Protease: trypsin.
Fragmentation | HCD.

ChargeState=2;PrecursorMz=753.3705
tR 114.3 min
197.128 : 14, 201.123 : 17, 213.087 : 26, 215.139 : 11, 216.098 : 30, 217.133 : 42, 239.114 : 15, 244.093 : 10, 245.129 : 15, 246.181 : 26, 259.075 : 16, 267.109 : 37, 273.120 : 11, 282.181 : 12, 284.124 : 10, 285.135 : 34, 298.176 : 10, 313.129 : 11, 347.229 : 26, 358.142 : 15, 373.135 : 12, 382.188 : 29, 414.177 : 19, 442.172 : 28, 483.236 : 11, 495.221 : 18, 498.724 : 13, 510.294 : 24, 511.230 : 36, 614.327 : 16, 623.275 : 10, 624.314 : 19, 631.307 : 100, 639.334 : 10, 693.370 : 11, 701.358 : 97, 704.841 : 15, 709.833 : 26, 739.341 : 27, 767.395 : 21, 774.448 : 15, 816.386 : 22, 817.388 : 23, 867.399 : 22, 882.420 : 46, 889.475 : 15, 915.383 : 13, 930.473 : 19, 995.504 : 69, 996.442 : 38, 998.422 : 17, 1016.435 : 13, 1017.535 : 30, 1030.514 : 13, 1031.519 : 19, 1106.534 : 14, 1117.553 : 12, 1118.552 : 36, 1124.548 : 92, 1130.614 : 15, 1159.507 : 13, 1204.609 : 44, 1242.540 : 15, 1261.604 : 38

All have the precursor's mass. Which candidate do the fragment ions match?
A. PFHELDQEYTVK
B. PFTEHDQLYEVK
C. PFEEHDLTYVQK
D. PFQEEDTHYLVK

PFHELDQEYTVK, labeled A. Looking at matched b and y ions, we get 20 for A, 6 for B, 4 for C and 5 for D.

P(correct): 99%
Assigned peaks: y10(2+) = 631.307, y9 = 1124.548, y8 = 995.504, y7 = 882.420, a2 = 217.133, b8 = 996.442, y10 = 1261.604, internal HE = 267.109, b4 = 511.230, internal FH = 285.135, internal DQ-CO = 216.098, b3 = 382.188, b6 = 739.341, y2 = 246.181, y3 = 347.229, y4 = 510.294, b7 = 867.399, y6 = 767.395, b5 = 624.314, internal FHE = 414.177, internal HELD = 495.221, internal TV = 201.123, b10-H2O = 1242.540, internal HE-CO = 239.114, y11(2+) = 704.841, b2 = 245.129, y9-H2O = 1106.534, b9 = 1159.507, b8(2+) = 498.724, internal DQE = 373.135, a4 = 483.236, y5 = 639.334, internal DQ = 244.093